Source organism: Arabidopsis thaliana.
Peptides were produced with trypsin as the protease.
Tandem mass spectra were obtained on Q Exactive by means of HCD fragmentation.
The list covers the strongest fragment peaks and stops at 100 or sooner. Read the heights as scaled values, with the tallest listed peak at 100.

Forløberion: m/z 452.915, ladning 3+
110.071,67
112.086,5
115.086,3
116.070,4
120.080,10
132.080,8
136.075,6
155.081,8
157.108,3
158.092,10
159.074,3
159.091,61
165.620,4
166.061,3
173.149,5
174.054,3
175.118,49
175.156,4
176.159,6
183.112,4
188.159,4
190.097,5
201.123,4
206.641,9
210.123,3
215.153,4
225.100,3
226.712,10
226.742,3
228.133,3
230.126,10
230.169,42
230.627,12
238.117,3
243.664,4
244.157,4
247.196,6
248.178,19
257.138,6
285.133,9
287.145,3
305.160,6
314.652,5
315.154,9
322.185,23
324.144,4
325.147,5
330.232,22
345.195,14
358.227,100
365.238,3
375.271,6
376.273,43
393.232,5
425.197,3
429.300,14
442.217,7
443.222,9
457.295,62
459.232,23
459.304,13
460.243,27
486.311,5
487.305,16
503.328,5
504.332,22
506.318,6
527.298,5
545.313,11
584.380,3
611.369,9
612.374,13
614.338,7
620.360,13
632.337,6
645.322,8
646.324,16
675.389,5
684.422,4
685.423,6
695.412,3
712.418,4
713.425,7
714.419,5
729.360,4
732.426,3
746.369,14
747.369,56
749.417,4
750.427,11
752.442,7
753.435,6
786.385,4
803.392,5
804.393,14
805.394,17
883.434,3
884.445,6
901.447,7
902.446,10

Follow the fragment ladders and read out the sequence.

For the precursor at m/z 452.915 in charge state 3+, the neutral mass is 1355.723 Da.

y series, read from the C-terminus, starting from water plus a proton (19.018):
y1 175.118: +156.100 = R
y2 322.185: +147.067 = F
y4 645.322: +323.137 = a gap that fits H + W (order open)
y5 746.369: +101.047 = T
y6 803.392: +57.023 = G
MH+ minus the last y ion: 553.34 = a gap, not read here

b series (read from the N-terminus; start 1.007, a proton):
b1 358.227: +357.220 = Q with the terminal +229.16
b2 457.295: +99.068 = V
b4 611.369: +154.074 = a gap that fits G + P (order open)
b5 712.418: +101.049 = T

Given the precursor mass, the b ion at 457.295 and the y ion at 803.392 break bonds that are 97.05 apart: P

Reading, N- to C-terminus: (tmt)-QVPGT(323.137 Da)FR (unresolved stretches are given as masses).

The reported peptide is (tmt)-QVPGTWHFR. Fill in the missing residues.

Gap 323.137 -> WH (323.138)
Peptide mass: 1355.730 Da (calculated).

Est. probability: 99%
Ions assigned: 175.118 y1 | 322.185 y2 | 230.126 y3(2+) | 645.322 y4 | 746.369 y5 | 803.392 y6 | 358.227 b1 | 457.295 b2 | 611.369 b4 | 712.418 b5 | 157.108 y1-H2O | 158.092 y1-NH3 | 305.160 y2-NH3 | 442.217 y3-NH3 | 314.652 y4-NH3(2+) | 330.232 a1 | 429.300 a2 | 684.422 a5 | 155.081 int. PG | 159.074 int. GT | 257.138 int. HF-CO | 285.133 int. HF | 324.144 int. WH | 425.197 int. TWH | 110.071 immonium H | 112.086 immonium R-NH3 | 120.080 immonium F | 159.091 immonium W | 230.169 cleaved tag